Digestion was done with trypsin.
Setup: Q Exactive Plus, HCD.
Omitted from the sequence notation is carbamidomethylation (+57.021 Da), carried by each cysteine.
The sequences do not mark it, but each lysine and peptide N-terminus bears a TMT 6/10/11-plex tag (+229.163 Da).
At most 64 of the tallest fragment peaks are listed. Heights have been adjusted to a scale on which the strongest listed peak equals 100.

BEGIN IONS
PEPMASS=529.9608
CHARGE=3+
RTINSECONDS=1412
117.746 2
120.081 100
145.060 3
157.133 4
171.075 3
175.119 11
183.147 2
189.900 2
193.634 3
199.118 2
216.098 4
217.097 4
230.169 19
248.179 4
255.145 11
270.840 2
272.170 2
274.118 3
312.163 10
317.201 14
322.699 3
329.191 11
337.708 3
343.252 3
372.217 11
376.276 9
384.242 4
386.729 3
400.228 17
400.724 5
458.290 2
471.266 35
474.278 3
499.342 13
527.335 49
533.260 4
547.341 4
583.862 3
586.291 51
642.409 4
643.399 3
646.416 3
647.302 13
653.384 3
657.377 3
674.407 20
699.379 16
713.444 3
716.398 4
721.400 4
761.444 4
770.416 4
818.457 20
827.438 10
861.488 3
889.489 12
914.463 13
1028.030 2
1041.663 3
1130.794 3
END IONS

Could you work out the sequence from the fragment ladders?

From precursor m/z 529.9608 and charge 3+, the neutral mass comes to 1586.861 Da.

y ladder from the C-terminus, baseline water + proton = 19.018:
y1 175.119: +156.101 = R
y2 272.170: +97.051 = P
y3 329.191: +57.021 = G
y4 400.228: +71.037 = A
y5 471.266: +71.038 = A
y6 586.291: +115.025 = D
y7 699.379: +113.088 = L/I
y8 770.416: +71.037 = A
y9 827.438: +57.022 = G
y10 914.463: +87.025 = S
Step from the final y ion to the whole peptide (MH+): 673.40 = a gap (residues unknown)

The b series goes from the N-terminus, and its starting value is a proton (1.007):
b1 317.201: +316.194 = S with the terminal +229.16
b3 527.335: +210.134 = possibly L/I + P (order not shown)
b4 674.407: +147.072 = F
b5 761.444: +87.037 = S
b6 818.457: +57.013 = G
b7 889.489: +71.032 = A

What the steps support is S<gap 210.134>FSGALDAAGPR; they leave the rest open. L stands for leucine or isoleucine, which have the same mass.

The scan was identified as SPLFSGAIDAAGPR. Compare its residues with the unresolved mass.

PL weighs 210.137, for the gap of 210.134.
Its calculated mass is 1586.862 Da, and the precursor gives 1586.861.

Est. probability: 99%
Peak labels: Imm-F 120.08, y6 586.29, b3 527.34, y5 471.27, b4 674.41, b6 818.46, tag ion 230.17, y4 400.23, y7 699.38, b1 317.20, y10 914.46, a3 499.34, b7 889.49, y2-NH3 255.15, y3 329.19, y1 175.12, y3-NH3 312.16, y9 827.44, y8 770.42, internal SGA 216.10, b5 761.44, internal SG 145.06, y2 272.17